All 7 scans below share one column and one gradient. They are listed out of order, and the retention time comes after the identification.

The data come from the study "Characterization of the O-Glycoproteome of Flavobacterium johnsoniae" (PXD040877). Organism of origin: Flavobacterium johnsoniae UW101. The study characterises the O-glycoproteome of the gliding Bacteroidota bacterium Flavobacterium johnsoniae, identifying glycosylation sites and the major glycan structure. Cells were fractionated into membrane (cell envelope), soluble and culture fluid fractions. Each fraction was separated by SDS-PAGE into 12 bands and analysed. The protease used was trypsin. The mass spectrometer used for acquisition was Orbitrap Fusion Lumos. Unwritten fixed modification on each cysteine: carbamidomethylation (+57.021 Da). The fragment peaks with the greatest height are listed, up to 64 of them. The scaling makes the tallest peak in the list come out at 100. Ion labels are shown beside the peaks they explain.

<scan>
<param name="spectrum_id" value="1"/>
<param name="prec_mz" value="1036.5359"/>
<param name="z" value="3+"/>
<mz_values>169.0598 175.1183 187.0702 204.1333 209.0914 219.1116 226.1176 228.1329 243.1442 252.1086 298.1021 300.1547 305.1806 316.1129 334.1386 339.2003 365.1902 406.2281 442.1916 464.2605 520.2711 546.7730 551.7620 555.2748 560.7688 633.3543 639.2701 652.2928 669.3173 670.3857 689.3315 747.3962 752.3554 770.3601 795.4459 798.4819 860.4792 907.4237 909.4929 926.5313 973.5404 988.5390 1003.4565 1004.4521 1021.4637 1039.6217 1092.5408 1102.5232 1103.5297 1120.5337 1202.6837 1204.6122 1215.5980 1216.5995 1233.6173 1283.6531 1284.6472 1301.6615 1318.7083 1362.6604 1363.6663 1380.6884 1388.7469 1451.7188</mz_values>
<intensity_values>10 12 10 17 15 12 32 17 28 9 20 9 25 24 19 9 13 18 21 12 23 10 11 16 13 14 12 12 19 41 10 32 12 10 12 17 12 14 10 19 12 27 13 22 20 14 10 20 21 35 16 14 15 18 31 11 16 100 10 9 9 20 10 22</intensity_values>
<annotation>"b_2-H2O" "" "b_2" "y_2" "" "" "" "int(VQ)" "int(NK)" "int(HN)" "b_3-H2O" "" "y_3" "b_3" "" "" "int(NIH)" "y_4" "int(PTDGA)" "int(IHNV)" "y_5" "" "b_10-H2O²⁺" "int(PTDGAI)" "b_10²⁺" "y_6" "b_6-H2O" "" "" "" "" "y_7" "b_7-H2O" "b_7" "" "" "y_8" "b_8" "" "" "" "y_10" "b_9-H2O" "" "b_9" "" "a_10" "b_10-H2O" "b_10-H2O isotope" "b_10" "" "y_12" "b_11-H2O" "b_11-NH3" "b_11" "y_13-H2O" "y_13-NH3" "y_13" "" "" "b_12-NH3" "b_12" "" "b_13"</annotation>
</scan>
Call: EGEVQNIHNVLFALNKPTDGAININTTGK (secure, 99%)
Likely also present: AFDYDAADYLQKPIAVDR [z=2] - y_1 175.1183, b_2 219.1116, b_3 334.1386, y_6 670.3857, y_7 798.4819, y_9 1039.6217, y_10 1202.6837, y_12 1388.7469
Retention time: 36.8 min

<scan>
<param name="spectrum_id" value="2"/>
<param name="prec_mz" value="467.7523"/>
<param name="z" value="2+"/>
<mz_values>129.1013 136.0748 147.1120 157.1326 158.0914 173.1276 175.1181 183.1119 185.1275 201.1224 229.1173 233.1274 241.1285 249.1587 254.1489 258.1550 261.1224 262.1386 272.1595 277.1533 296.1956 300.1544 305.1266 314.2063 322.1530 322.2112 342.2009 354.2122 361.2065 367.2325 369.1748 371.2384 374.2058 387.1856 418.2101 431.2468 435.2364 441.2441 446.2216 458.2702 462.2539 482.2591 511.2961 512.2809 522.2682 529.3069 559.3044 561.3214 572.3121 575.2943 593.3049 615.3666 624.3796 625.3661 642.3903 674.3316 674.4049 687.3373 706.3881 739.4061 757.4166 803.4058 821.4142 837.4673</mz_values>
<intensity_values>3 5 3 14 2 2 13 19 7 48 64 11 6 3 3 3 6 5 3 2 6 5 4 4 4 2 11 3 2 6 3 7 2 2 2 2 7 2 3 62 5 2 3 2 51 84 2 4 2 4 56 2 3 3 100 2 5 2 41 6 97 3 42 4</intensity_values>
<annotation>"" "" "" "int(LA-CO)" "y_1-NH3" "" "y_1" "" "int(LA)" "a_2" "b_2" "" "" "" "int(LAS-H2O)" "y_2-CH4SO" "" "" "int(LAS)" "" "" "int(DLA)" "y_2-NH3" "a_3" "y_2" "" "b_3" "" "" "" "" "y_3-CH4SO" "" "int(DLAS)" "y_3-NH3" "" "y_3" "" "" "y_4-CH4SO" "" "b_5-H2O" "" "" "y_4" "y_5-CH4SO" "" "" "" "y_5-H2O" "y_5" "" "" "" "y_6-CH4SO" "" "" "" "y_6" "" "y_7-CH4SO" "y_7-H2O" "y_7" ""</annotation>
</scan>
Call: IDLASLM[Oxidation]R (secure, 99%)
Retention time: 32.1 min

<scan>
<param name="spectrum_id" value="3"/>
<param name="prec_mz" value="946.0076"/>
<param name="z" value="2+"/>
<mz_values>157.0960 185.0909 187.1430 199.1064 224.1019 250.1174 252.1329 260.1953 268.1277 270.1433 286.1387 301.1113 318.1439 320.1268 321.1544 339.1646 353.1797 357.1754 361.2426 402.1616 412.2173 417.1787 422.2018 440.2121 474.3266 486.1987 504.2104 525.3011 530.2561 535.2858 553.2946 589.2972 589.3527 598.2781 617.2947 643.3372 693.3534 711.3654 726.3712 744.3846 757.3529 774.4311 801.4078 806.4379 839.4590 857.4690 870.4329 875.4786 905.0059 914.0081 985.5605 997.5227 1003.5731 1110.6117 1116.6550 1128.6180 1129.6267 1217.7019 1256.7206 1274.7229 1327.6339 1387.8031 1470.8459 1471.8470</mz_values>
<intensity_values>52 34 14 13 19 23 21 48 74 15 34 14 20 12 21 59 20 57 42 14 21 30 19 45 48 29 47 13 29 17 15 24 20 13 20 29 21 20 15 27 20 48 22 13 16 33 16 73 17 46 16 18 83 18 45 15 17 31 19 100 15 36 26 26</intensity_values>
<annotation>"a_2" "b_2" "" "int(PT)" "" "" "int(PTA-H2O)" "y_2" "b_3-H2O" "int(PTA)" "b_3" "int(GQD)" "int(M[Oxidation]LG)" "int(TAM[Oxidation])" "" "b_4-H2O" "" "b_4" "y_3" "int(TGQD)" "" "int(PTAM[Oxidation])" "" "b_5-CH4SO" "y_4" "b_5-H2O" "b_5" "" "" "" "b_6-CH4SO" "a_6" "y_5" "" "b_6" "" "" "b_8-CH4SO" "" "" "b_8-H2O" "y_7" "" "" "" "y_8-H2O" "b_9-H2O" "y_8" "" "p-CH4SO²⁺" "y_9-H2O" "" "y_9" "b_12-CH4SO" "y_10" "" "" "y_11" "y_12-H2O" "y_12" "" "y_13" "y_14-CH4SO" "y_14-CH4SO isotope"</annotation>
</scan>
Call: SPTAM[Oxidation]LGTIKTGQDLTIK (secure, 99%)
Retention time: 30.0 min

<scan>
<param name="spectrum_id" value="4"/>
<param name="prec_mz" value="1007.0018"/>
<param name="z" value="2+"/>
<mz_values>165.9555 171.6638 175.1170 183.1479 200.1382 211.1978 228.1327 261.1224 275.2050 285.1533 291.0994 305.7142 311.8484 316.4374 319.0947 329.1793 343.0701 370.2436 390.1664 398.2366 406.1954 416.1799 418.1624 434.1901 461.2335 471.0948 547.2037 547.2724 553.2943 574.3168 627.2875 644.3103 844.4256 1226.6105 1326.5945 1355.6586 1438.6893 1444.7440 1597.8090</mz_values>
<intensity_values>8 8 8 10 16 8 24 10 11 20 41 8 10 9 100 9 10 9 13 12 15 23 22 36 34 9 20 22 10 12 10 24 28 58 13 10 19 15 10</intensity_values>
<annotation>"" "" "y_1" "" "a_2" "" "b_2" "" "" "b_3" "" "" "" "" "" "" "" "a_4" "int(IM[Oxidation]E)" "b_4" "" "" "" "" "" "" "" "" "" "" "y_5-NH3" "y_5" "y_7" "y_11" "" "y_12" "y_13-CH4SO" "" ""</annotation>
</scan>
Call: NIGIIM[Oxidation]EPGLDSLPWEGR (secure, 99%)
Retention time: 43.2 min

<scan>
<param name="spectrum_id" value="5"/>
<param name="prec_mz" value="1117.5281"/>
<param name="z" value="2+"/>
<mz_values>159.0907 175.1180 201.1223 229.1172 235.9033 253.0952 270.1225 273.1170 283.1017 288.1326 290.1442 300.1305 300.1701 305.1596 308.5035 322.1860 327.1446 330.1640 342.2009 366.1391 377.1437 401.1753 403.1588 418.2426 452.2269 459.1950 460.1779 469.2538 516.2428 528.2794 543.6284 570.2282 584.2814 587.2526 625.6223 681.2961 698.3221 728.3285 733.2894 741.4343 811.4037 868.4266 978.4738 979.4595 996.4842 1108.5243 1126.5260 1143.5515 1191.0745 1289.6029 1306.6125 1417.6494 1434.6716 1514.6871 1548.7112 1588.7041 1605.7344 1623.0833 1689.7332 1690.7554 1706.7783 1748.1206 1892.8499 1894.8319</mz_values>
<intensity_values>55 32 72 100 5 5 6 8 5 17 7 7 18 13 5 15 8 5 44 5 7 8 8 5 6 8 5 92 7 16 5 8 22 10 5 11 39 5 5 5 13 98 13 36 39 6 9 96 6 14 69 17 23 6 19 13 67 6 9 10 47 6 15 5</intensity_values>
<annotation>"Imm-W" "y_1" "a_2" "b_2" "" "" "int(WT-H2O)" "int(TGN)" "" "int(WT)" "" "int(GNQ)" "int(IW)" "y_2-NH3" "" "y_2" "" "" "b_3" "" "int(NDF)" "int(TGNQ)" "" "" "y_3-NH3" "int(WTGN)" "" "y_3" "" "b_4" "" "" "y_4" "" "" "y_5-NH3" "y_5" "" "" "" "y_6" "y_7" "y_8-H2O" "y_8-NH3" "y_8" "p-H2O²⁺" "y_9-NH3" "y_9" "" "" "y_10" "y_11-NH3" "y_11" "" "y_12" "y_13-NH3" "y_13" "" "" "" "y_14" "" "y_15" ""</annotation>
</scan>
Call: DLIWTGNQYFQGLNDFFR (secure, 99%)
Retention time: 52.0 min

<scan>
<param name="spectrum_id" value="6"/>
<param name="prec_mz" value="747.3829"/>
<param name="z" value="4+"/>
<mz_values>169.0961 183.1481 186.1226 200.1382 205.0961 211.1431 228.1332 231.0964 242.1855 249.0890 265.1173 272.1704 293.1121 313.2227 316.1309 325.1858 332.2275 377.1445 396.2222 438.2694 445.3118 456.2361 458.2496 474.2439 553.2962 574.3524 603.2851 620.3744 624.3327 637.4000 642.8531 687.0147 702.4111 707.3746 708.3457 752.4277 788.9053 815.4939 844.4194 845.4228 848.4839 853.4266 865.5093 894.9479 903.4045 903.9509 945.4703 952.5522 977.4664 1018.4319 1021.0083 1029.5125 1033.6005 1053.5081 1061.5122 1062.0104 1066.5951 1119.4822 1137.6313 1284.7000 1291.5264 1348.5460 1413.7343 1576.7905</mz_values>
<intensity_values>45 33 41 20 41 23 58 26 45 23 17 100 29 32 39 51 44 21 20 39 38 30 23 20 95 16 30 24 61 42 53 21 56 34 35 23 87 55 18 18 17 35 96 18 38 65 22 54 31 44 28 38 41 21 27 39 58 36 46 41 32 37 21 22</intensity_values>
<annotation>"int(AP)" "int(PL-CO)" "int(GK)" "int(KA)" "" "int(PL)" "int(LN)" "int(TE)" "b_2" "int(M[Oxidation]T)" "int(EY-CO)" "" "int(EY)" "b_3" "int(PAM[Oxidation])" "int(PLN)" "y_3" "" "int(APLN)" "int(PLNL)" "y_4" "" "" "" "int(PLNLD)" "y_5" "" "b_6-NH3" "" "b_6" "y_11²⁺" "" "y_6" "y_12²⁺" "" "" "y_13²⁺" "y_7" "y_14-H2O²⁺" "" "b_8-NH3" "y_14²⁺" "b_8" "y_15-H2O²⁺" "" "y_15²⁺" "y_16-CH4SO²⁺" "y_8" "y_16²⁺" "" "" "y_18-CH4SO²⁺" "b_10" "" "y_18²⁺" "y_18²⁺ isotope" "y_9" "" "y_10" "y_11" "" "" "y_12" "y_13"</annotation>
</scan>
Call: LKAPLNLDPAM[Oxidation]TEYEFANHIQELGKK (secure, 99%)
Retention time: 36.3 min

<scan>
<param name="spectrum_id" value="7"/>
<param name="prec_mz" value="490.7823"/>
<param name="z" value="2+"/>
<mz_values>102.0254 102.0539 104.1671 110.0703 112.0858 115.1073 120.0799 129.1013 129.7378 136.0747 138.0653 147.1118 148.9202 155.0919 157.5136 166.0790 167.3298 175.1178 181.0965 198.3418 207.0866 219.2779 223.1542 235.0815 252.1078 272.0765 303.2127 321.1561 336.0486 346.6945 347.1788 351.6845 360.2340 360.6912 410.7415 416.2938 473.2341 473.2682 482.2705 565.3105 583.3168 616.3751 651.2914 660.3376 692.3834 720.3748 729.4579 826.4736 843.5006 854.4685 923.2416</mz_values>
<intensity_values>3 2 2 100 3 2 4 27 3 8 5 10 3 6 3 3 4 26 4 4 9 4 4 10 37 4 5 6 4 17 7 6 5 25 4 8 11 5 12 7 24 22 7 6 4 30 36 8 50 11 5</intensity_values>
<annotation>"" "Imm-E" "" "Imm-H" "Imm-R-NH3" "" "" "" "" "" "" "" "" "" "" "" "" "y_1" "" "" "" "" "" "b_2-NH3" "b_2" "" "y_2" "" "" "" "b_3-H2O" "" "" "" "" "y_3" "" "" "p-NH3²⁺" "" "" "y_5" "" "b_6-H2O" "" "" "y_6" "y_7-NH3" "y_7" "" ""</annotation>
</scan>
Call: HNIAELKR (secure, 99%)
Retention time: 19.5 min